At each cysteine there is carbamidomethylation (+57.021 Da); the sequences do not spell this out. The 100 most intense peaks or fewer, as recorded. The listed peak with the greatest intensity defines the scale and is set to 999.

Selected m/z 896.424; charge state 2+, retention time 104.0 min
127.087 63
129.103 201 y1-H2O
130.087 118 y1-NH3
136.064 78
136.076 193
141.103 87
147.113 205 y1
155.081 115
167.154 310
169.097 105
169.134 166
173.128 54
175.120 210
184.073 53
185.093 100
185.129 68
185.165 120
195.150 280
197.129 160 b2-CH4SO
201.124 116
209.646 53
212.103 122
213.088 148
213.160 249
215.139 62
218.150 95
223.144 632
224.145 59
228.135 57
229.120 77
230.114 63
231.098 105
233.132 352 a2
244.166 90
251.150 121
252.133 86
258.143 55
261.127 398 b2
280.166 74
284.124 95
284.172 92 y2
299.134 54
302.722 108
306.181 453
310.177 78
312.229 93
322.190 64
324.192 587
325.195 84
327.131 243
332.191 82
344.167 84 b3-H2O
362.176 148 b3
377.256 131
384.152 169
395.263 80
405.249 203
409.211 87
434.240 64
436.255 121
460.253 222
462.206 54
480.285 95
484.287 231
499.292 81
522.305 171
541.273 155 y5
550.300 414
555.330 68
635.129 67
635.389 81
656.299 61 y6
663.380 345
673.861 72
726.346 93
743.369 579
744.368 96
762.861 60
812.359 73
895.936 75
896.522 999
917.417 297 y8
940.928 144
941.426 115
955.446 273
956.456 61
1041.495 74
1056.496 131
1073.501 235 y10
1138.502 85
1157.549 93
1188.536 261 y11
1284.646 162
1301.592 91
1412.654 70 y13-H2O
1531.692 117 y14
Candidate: M(ox)LTELDGVFNDAGEHK 90%
Formula: C76H118N20O28S
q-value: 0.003
Source protein: glutamate synthase (NADH) (CELE_W07E11.1, K8F7V7)
Residues: 1287-1302
Protein's organism: Caenorhabditis elegans

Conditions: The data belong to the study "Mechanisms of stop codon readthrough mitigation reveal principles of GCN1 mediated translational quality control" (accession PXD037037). Organisms in this study: Caenorhabditis elegans and Homo sapiens. The sample was digested using trypsin. Precursors were fragmented using HCD; instrument: Q Exactive HF.